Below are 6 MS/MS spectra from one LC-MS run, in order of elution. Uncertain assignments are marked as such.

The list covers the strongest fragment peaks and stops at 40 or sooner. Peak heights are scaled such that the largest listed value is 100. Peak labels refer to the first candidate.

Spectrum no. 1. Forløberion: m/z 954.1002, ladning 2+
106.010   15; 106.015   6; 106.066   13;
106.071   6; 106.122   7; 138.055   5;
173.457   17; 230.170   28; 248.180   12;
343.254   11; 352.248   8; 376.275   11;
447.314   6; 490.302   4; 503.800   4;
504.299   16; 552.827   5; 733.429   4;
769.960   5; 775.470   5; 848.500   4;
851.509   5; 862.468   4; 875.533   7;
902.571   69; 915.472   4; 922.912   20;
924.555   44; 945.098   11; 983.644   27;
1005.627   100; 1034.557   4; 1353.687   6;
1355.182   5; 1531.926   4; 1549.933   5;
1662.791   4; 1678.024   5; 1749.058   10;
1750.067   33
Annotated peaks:
- 376.275: y_1
- 447.314: y_2
- 983.644: y_7
- 343.254: b_1
- 924.555: b_4
- 1531.926: b_10
- 945.098: prec-H2O(2+)
- 230.170: whole tag
Best hit: [+229.1629]-LSK[+229.1629]DPNIVIAK[+229.1629] with a sodium ion in place of a proton (+21.982 Da) (unlocalised) [possible]

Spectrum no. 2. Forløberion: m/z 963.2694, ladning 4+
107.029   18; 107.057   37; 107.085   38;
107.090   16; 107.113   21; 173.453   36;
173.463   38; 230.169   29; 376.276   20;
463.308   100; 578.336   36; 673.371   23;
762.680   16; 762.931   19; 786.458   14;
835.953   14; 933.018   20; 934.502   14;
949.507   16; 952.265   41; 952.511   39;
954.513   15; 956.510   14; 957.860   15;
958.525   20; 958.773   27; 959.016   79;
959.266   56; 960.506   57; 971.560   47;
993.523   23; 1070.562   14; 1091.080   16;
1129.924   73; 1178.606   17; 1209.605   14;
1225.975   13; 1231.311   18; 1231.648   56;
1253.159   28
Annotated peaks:
- 376.276: y_1
- 463.308: y_2
- 578.336: y_3
- 933.018: y_15(2+)
- 1253.159: y_21(2+)
- 960.506: y_24(3+)
- 971.560: b_7
- 673.371: b_10(2+)
- 835.953: b_13(2+)
- 993.523: b_16(2+)
- 1129.924: b_29(3+)
- 958.773: prec-H2O(4+)
- 959.016: prec-NH3(4+)
- 230.169: whole tag
- 959.266: prec-NH3(4+) 13C
Best hit: [+229.1629]-GIEILTDMSRPVELSDRETLLNSATTSLN[+0.9840]SK[+229.1629] [possible]

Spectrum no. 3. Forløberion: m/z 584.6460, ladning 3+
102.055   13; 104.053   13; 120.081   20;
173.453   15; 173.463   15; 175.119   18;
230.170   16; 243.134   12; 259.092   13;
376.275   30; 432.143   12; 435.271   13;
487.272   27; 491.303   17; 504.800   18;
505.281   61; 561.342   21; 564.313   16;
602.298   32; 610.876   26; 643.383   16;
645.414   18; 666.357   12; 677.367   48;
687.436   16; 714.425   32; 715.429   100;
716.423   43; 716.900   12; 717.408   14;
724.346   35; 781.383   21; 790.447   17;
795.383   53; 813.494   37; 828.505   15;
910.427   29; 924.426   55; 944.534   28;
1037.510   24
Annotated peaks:
- 175.119: y_1
- 435.271: y_3
- 564.313: y_4
- 724.346: y_5
- 795.383: y_6
- 924.426: y_7
- 1037.510: y_8
- 505.281: b_3
- 828.505: b_6
- 487.272: b_3-H2O
- 243.134: int LE
- 102.055: imm(E)
- 120.081: imm(F)
- 230.170: whole tag
Best hit: [+229.1629]-STSPLLEAC[+57.0215]EFLR [confident]
Monoisotopic mass: 1750.9127 Da | Precursor mass error: +2.0 ppm | Bond coverage: 8 of 12 | Specificity: one end was not made by the enzyme | Order taken from the database: S1-S3, P4-L5, F11-L12

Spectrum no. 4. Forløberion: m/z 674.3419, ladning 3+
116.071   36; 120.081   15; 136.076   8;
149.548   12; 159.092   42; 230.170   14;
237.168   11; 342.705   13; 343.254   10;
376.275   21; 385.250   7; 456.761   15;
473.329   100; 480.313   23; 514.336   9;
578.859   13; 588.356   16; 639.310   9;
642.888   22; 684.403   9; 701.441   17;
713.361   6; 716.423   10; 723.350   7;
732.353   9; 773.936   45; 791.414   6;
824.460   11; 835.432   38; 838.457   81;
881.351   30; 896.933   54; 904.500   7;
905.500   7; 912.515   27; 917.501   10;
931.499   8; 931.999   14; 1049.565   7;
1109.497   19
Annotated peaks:
- 116.071: y_1
- 1109.497: y_10
- 343.254: b_1
- 480.313: b_2
- 684.403: b_4
- 342.705: b_4(2+)
- 912.515: b_6
- 456.761: b_6(2+)
- 732.353: b_11(2+)
- 896.933: b_14(2+)
- 723.350: b_11-H2O(2+)
- 120.081: imm(F)
- 230.170: whole tag
Best hit: [+229.1629]-LHFGIDPDDTTITDLP + a sodium ion in place of a proton (+21.982 Da) (site open) [possible]

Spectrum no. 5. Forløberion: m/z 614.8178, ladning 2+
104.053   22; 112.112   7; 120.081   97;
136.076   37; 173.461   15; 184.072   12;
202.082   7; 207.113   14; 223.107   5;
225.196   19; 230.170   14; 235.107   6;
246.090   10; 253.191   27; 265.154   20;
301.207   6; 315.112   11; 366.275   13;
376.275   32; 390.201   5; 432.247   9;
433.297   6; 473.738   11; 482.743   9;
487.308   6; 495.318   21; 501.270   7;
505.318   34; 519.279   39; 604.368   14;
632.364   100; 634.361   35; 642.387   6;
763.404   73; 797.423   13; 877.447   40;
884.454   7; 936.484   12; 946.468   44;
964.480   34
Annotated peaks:
- 265.154: y_2
- 301.207: b_1
- 432.247: b_2
- 519.279: b_3
- 632.364: b_4
- 763.404: b_5
- 877.447: b_6
- 964.480: b_7
- 501.270: b_3-H2O
- 946.468: b_7-H2O
- 604.368: a_4
- 936.484: a_7
- 184.072: int NS-H2O
- 202.082: int NS
- 207.113: int SF-CO
- 235.107: int SF
- 246.090: int MN
- 104.053: imm(M)
- 120.081: imm(F)
- 230.170: whole tag
Best hit: [+229.1629]-AMSIMNSFV [confident]
Monoisotopic mass: 1227.6195 Da | Precursor mass error: +1.3 ppm | Bond coverage: 7 of 8 | Specificity: one end was not made by the enzyme | Order taken from the database: F8-V9

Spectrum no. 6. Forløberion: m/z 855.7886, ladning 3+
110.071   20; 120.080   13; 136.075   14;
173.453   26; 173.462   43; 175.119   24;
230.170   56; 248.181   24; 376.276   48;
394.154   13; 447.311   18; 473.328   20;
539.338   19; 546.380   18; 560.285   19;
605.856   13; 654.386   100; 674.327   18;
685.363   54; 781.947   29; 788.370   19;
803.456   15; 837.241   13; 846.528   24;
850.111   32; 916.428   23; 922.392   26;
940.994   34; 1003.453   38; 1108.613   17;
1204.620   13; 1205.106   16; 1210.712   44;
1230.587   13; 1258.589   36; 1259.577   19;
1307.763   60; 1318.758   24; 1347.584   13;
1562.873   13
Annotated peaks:
- 175.119: y_1
- 685.363: y_6
- 1210.712: y_9
- 605.856: y_9(2+)
- 1307.763: y_10
- 654.386: y_10(2+)
- 1562.873: y_13
- 781.947: y_13(2+)
- 560.285: b_3
- 674.327: b_4
- 788.370: b_5
- 916.428: b_6
- 1003.453: b_7
- 1258.589: b_10
- 940.994: b_14(2+)
- 1230.587: a_10
- 850.111: prec-NH3(3+)
- 230.170: whole tag
Best hit: [+229.1629]-NTN[+0.9840]NNQSPSAPPAK[+229.1629]PPSTQR [possible]; else [+229.1629]-N[+0.9840]TNNNQSPSAPPAK[+229.1629]PPSTQR [unlikely]
Too few site-determining ions to place the modification firmly.

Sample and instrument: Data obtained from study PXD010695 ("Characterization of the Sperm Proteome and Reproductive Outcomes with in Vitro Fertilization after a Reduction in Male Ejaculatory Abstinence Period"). Origin (species): Homo sapiens. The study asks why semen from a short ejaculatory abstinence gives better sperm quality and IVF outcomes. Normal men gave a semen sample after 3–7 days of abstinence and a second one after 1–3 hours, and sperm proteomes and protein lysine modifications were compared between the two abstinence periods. Sample details: material: sperm from semen; clinical group: normal. The protease used was trypsin. Instrument: Orbitrap Fusion, HCD.